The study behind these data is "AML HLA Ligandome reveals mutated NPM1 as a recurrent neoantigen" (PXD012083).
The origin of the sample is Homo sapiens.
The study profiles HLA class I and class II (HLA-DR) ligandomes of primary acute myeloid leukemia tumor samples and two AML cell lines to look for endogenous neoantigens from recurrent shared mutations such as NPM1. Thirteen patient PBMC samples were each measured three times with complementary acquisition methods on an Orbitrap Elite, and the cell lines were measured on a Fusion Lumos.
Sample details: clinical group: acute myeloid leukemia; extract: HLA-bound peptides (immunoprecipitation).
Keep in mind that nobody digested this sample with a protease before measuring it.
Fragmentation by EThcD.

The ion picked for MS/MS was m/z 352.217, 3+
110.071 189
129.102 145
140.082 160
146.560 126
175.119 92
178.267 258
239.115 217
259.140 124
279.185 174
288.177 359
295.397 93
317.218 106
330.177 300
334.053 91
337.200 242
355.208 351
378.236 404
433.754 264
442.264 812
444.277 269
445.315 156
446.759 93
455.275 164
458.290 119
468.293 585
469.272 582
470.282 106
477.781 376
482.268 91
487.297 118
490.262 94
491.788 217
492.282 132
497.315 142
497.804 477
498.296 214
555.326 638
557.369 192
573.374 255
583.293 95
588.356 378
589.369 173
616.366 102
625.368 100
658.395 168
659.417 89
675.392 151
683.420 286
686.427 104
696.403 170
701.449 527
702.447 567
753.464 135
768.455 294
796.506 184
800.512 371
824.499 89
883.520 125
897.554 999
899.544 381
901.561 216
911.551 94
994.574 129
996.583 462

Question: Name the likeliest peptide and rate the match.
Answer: HTVLSKLTR, 0.99

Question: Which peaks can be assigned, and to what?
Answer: imm. H at 110.071, y1 at 175.119, b2 at 239.115, y2-NH3 at 259.140, c3 at 355.208, c4 at 468.293, c5 at 555.326, z5 at 588.356, z5+H at 589.369, c6 at 683.420, z6 at 701.449, z6+H at 702.447, c7 at 796.506, z7 at 800.512, c8 at 897.554, z8 at 901.561

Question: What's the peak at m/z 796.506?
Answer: You are looking at c7 at m/z 796.506, which corresponds to the first 7 residues (HTVLSKL), charge 1+.

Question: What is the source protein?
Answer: Mid1-interacting protein 1 (MID1IP1, Q9NPA3), residues 155 to 163.

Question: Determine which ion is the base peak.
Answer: m/z 897.554 is due to c8, that is, the first 8 residues (HTVLSKLT), charge 1+.